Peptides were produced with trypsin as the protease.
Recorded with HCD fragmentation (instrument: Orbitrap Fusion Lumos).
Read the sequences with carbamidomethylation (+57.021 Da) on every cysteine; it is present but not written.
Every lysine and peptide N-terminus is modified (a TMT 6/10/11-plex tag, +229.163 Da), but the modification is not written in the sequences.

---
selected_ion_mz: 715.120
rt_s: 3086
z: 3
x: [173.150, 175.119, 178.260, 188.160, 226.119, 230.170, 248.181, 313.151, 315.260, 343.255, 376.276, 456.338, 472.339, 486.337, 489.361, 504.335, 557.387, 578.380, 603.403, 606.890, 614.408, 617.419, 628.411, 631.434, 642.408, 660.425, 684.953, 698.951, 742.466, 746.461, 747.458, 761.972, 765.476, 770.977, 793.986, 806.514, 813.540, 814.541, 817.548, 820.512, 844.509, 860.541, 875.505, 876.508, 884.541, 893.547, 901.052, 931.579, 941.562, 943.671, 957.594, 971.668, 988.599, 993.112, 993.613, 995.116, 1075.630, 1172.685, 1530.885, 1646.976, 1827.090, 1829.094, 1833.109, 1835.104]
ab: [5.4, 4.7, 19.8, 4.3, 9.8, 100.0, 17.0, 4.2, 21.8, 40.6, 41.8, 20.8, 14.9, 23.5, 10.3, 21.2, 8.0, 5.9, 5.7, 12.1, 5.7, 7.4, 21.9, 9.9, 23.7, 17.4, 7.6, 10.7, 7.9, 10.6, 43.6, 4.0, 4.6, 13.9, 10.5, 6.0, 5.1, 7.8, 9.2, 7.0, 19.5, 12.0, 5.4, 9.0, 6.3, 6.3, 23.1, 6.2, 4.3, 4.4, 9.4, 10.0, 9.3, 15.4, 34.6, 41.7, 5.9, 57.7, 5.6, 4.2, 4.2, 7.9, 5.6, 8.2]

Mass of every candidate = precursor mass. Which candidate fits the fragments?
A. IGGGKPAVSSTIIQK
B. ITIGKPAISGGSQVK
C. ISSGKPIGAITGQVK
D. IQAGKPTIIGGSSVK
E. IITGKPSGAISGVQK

IITGKPSGAISGVQK, candidate E. The counts of b and y ions that match are 7 for A, 16 for B, 9 for C, 4 for D and 28 for E.

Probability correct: 99%
Fragment annotation: 230.170 [intact tag]; 313.151 [int. PSGA]; 315.260 [a1+]; 343.255 [b1+]; 376.276 [y1+]; 456.338 [b2+]; 486.337 [b5++]; 504.335 [y2+]; 557.387 [b3+]; 578.380 [b7++]; 603.403 [y3+]; 606.890 [b8++]; 614.408 [b4+]; 642.408 [b9++]; 660.425 [y4+]; 698.951 [b10++]; 742.466 [b11++]; 747.458 [y5+]; 761.972 [b12-H2O++]; 765.476 [y11++]; 770.977 [b12++]; 793.986 [y12++]; 820.512 [b13++]; 844.509 [y13++]; 860.541 [y6+]; 884.541 [b14++]; 901.052 [y14++]; 931.579 [y7+]; 943.671 [a5+]; 971.668 [b5+]; 988.599 [y8+]; 1075.630 [y9+]; 1172.685 [y10+]